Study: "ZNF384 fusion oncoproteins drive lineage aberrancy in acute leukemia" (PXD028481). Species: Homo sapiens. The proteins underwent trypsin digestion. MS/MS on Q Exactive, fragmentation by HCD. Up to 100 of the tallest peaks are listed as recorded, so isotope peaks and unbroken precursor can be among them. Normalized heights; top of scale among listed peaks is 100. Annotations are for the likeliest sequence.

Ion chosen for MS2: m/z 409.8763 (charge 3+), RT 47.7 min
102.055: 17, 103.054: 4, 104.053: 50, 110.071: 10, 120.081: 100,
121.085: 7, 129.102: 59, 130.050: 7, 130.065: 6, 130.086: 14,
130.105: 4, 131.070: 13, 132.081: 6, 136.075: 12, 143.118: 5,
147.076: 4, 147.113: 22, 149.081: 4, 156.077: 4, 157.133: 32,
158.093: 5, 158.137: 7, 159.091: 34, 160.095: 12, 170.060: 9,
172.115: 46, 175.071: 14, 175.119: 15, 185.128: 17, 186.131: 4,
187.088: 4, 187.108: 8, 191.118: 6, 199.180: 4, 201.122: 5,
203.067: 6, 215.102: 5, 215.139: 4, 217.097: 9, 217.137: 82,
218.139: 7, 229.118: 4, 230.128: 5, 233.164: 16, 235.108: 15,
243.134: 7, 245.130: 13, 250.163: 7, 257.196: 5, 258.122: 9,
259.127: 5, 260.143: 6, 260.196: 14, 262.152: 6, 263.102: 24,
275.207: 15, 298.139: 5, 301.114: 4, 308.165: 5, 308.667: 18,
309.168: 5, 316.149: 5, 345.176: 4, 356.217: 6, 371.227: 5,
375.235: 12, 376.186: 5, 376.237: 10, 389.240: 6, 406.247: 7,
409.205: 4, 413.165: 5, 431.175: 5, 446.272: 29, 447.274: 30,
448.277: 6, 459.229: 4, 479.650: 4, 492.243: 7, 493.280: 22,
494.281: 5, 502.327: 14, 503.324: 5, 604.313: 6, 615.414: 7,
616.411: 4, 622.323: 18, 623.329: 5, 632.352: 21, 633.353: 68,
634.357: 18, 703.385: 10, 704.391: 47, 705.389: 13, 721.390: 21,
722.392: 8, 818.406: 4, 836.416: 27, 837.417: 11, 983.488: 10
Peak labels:
147.113,y1 +K
275.207,y2 +K
406.247,y3 +M
493.280,y4 +S
622.323,y5 +E
721.390,y6 +V
836.416,y7 +D
983.488,y8 +F
492.243,y8(2+)
245.130,b2 +MI
129.102,y1-H2O
130.086,y1-NH3
257.196,y2-H2O
604.313,y5-H2O
703.385,y6-H2O
818.406,y7-H2O
217.137,a2
298.139,internal-VES-H2O
316.149,internal-VES
376.186,internal-IFD
431.175,internal-DVES
102.055,imm. E
104.053,imm. M
120.081,imm. F
121.085,imm. F iso1
218.139,a2 iso1
494.281,y4 iso1
623.329,y5 iso1
722.392,y6 iso1
837.417,y7 iso1
Call: MIFDVESMKK - 0.99
Elemental formula: C54H90N12O16S2
Calculated mass: 1226.6039 Da
Mass error: +2.6 ppm
Explained intensity: 42%
Backbone bonds with an ion: 8 of 9
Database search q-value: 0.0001
Order taken from the database: M1-I2